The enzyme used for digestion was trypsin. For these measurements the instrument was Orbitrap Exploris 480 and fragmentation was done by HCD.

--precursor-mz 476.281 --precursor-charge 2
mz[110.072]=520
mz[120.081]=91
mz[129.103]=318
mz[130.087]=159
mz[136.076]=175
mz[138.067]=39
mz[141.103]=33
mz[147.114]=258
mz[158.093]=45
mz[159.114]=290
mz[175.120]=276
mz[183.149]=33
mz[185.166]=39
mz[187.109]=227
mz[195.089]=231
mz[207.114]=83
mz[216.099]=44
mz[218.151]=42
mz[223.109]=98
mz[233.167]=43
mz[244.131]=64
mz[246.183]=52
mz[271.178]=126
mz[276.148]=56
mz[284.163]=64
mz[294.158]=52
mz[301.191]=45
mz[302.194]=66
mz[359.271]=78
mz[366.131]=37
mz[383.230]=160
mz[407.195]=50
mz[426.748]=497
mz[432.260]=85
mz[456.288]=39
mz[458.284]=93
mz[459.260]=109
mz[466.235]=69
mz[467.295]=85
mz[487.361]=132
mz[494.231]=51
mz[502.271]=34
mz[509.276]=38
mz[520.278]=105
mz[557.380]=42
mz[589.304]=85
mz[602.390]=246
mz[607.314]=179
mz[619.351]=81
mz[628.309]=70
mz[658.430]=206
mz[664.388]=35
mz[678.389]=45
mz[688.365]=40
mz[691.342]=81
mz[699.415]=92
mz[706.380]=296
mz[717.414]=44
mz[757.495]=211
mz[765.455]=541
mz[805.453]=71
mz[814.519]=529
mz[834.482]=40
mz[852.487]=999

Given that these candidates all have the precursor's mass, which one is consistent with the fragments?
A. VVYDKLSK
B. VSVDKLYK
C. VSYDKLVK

VSYDKLVK (C). The b and y ion matches total 4 for A, 7 for B and 12 for C.

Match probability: 0.99
Annotated peaks:
129.103  y1-H2O
130.087  y1-NH3
136.076  Y immonium
147.114  y1
159.114  a2
187.109  b2
244.131  DK internal
246.183  y2
359.271  y3
366.131  SYD internal
383.230  y6^2+
407.195  YDK internal
426.748  y7^2+
487.361  y4
520.278  YDKL internal
602.390  y5
678.389  a6
688.365  b6-H2O
706.380  b6
765.455  y6
805.453  b7
834.482  y7-H2O
852.487  y7